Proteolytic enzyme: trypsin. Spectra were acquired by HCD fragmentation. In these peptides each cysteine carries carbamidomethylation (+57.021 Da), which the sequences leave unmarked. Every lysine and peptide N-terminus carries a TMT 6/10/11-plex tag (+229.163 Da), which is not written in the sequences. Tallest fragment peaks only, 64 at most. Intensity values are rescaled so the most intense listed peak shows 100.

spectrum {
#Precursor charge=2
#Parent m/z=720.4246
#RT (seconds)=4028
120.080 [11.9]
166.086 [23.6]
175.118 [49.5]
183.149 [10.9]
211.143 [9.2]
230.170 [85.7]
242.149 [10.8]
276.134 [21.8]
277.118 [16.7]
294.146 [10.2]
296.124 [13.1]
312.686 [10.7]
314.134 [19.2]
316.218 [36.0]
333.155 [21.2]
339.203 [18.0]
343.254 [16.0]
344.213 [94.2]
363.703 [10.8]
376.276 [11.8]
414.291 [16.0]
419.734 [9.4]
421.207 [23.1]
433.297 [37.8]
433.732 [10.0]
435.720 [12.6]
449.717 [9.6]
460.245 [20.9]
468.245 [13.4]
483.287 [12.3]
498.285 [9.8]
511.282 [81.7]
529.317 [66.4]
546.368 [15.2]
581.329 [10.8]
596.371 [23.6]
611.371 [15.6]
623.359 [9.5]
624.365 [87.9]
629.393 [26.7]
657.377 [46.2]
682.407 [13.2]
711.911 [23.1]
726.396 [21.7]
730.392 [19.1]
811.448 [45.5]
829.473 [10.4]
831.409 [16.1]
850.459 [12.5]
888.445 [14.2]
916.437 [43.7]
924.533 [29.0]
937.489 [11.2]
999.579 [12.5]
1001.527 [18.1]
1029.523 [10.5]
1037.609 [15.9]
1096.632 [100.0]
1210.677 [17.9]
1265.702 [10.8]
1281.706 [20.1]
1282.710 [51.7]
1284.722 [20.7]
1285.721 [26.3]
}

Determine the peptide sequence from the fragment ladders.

In neutral form, the 2+ precursor at m/z 720.4246 has a mass of 1438.835 Da.

The y series is read from the C-terminus and starts from water plus a proton (19.018):
y1 175.118: +156.100 = R
y 629.393: +454.275 = an unassigned stretch
y 829.473: +200.080 = a gap that fits A + E (order open)
y 999.579: +170.106 = a gap that fits A + V, or G + L/I (order open)
y 1096.632: +97.053 = P
From the last y ion to the intact peptide (MH+): 343.21 = N with the terminal +229.16

The b ladder begins at 1.007 (a proton) and is read from the N-terminus:
b1 344.213: +343.206 = N with the terminal +229.16
b3 498.285: +154.072 = a gap that fits G + P (order open)
b4 611.371: +113.086 = L/I
b5 682.407: +71.036 = A
b6 811.448: +129.041 = E
b7 924.533: +113.085 = L/I
b8 1037.609: +113.076 = L/I
Step from the final b ion to the whole peptide (MH+ - H2O): 384.22 = an unassigned stretch

The complement of y 999.579 lies 57.01 from b 498.285: G
The complement of y 175.118 lies 228.12 from b 1037.609: a gap that fits D + L/I, or E + V (order open)

That gives NPGLAELL[228.12]R; these steps do not settle the rest. Each L may be isoleucine.

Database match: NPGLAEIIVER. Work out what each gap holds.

The gap of 228.12 is VE, calculated 228.111.
Total: 1438.835 Da calculated, 1438.835 Da from the precursor.

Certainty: near certain
Ion assignments: 175.118 (y1+) | 230.170 (cleaved tag) | 242.149 (internal GLA) | 316.218 (a1+) | 339.203 (internal PGLA) | 344.213 (b1+) | 468.245 (internal PGLAE) | 498.285 (b3+) | 581.329 (internal PGLAEI) | 611.371 (b4+) | 629.393 (y5+) | 682.407 (b5+) | 711.911 (precursor-NH3++) | 811.448 (b6+) | 829.473 (y7+) | 924.533 (b7+) | 999.579 (y9+) | 1037.609 (b8+) | 1096.632 (y10+)